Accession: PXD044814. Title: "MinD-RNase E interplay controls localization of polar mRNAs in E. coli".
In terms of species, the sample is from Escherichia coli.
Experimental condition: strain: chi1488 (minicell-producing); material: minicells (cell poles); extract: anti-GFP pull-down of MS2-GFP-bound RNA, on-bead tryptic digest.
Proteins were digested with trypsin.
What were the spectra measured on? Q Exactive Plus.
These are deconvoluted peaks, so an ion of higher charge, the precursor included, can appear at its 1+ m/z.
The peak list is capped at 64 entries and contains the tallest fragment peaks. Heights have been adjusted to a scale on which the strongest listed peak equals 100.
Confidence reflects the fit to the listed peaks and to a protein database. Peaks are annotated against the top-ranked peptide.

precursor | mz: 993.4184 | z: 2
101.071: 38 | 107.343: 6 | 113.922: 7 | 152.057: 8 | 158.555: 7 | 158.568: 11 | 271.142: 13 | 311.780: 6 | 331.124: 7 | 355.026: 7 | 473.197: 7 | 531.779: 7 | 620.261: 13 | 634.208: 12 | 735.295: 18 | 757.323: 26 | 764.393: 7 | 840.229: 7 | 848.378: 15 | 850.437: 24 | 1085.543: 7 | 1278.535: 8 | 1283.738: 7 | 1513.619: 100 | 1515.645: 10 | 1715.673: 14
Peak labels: [(620.261, "y5"), (735.295, "y6 +D"), (848.378, "y7 +I"), (1513.619, "y12"), (757.323, "y12 2+"), (1715.673, "y14 +SD"), (271.142, "b3 +AAQ"), (473.197, "b5 +SD"), (331.124, "int(QSD)"), (101.071, "imm Q")]
Matches:
* AAQSDPNC[Carbamidomethyl]FFIDDENSR (probable, 90%)
Mods: carbamidomethylation on C8; Formula: C82H120N24O32S; Mass error: +0.1 ppm; Intensity explained: 64%; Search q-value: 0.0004; Species: Escherichia coli; Stretches of unproven order: A1-Q3, S4-D5, P6-F10, D13-R17